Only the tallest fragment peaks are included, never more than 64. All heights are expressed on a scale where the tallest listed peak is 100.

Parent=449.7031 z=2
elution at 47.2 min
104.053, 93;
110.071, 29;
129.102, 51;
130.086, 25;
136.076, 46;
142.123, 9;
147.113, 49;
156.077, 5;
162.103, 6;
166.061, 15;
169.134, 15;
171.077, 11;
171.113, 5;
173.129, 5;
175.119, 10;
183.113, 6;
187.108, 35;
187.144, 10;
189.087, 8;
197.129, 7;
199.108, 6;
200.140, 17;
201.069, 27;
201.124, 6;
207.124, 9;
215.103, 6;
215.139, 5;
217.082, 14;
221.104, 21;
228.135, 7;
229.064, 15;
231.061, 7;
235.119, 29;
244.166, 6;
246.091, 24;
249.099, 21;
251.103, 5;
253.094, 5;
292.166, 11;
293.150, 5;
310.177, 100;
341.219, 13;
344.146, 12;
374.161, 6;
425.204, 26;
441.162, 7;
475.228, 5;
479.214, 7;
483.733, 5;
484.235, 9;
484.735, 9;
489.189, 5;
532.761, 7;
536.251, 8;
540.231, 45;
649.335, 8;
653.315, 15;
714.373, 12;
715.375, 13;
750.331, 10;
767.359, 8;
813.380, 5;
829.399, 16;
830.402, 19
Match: MNLN(deam)DYK (0.99)
Chemical formula: C38H59N9O14S
Share of listed intensity explained: 54%
Cleavages seen: 6 of 6
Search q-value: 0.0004
From protein: Electron transfer flavoprotein FAD-binding domain protein (etfA, D5RDU7)
Residues: 1-7
Observed mass: 897.392 Da
Residues whose order the peaks leave open: none
Interpreted peaks: y1 147.113, y2 310.177, y3 425.204, y4 540.231, y5 653.315, y6 767.359, b2 246.091, y1-H2O 129.102, y1-NH3 130.086, y2-H2O 292.166, y2-NH3 293.150, y6-NH3 750.331, b2-NH3 229.064, internal-NL-CO 200.140, internal-NL 228.135, internal-N(deam)D 231.061, internal-LN(deam)D 344.146, imm M 104.053, imm Y 136.076

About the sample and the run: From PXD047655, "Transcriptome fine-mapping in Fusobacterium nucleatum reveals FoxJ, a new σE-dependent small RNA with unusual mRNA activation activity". Sampled organism(s): Fusobacterium nucleatum subsp. nucleatum ATCC 23726. Recorded for this sample: strain: ATCC 23726; material: cells; genome: NZ_CP028109.1. Peptides were produced with trypsin as the protease. MS2 spectra: HCD, acquired on Orbitrap Fusion.